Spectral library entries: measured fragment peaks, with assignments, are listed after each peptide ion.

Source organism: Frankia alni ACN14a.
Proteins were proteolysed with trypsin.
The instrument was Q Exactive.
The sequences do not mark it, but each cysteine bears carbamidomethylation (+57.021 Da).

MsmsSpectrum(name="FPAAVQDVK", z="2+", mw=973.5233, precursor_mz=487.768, data=[
    (70.07, 999, "P immonium"),
    (72.08, 621, "V immonium"),
    (84.08, 122, "K-NH3 immonium"),
    (86.10, 711),
    (101.07, 72, "Q immonium"),
    (110.07, 308),
    (115.09, 95, "int(AA-CO)"),
    (120.08, 882, "F immonium"),
    (129.10, 316, "y1-H2O"),
    (130.07, 180),
    (130.09, 138, "y1-NH3"),
    (132.08, 78),
    (136.08, 152),
    (141.10, 432, "int(PA-CO)"),
    (143.08, 68, "int(AA)"),
    (143.12, 176, "int(AV-CO)"),
    (147.11, 367, "y1"),
    (158.09, 117),
    (159.09, 357),
    (169.10, 342, "int(PA)"),
    (170.06, 133),
    (171.11, 126, "int(AV)"),
    (171.15, 514),
    (173.09, 78),
    (175.12, 628),
    (185.17, 106),
    (199.14, 290),
    (201.12, 289),
    (217.13, 348, "a2"),
    (228.17, 85, "y2-H2O"),
    (230.13, 122),
    (240.13, 184, "int(PAA)"),
    (241.10, 68),
    (245.13, 246, "b2"),
    (246.18, 696, "y2"),
    (253.09, 116),
    (258.12, 67),
    (270.18, 155),
    (271.18, 112),
    (316.17, 80, "b3"),
    (339.20, 111, "int(PAAV)"),
    (343.16, 117, "int(VQD)"),
    (361.21, 74, "y3"),
    (370.17, 70),
    (387.20, 137, "b4"),
    (414.24, 831, "y8²⁺"),
    (485.23, 71),
    (513.33, 72),
    (514.32, 77),
    (575.32, 98),
    (582.29, 267, "int(PAAVQD)"),
    (588.34, 172, "y5"),
    (605.27, 197),
    (615.37, 108),
    (659.37, 431, "y6"),
    (694.40, 133),
    (704.34, 75),
    (715.41, 90),
    (716.41, 244),
    (729.36, 68, "b7"),
    (730.41, 600, "y7"),
    (775.38, 330),
    (787.45, 118),
    (827.47, 142, "y8")
])
Certainty: 99%

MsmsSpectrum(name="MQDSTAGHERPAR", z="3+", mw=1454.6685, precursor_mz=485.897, data=[
    (104.05, 443, "M immonium"),
    (149.07, 305),
    (175.12, 195, "y1"),
    (216.62, 70),
    (260.11, 50, "b2"),
    (343.21, 168, "y3"),
    (371.87, 50),
    (411.72, 158, "y7²⁺"),
    (436.54, 89),
    (447.24, 166, "y8²⁺"),
    (465.86, 56),
    (479.88, 185),
    (482.28, 49, "y4-NH3"),
    (497.76, 197, "y9²⁺"),
    (541.28, 644, "y10²⁺"),
    (589.78, 57, "y11-H2O²⁺"),
    (590.28, 98, "y11-NH3²⁺"),
    (598.79, 999, "y11²⁺"),
    (654.31, 392, "y12-NH3²⁺"),
    (662.82, 268, "y12²⁺")
])
Certainty: 99%

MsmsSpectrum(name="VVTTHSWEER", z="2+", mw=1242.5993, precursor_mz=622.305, data=[
    (86.10, 593),
    (110.07, 340, "H immonium"),
    (112.09, 86, "R-NH3 immonium"),
    (129.10, 557),
    (129.11, 69, "R immonium"),
    (130.09, 307),
    (136.08, 213),
    (145.10, 355),
    (147.11, 539),
    (157.11, 67, "y1-H2O"),
    (171.15, 745, "a2"),
    (173.09, 712),
    (173.13, 77),
    (175.12, 636, "y1"),
    (185.09, 63),
    (187.11, 85),
    (199.14, 405, "b2"),
    (201.12, 69),
    (203.07, 69),
    (216.61, 66),
    (228.14, 85),
    (262.14, 774),
    (272.17, 921),
    (304.16, 282, "y2"),
    (354.69, 220),
    (363.70, 150),
    (375.22, 222),
    (399.22, 313),
    (422.19, 471, "y6²⁺"),
    (434.74, 181),
    (446.26, 148),
    (463.72, 61, "y7-H2O²⁺"),
    (472.71, 228, "y7²⁺"),
    (502.57, 168),
    (502.91, 73),
    (523.24, 313, "y8²⁺"),
    (528.29, 999),
    (532.19, 68),
    (572.77, 70, "y9²⁺"),
    (597.27, 64),
    (613.33, 92),
    (619.28, 170, "y4"),
    (704.83, 170),
    (706.32, 524, "y5"),
    (709.33, 90),
    (726.39, 213),
    (731.38, 74),
    (753.36, 387),
    (796.36, 89),
    (796.88, 215),
    (797.40, 540),
    (812.36, 66),
    (840.47, 67),
    (843.37, 387, "y6"),
    (846.41, 167),
    (868.46, 608),
    (944.42, 208, "y7"),
    (953.56, 248),
    (978.43, 158),
    (979.42, 63),
    (981.55, 294),
    (1045.47, 579, "y8"),
    (1065.47, 154),
    (1096.58, 380)
])
Certainty: 99%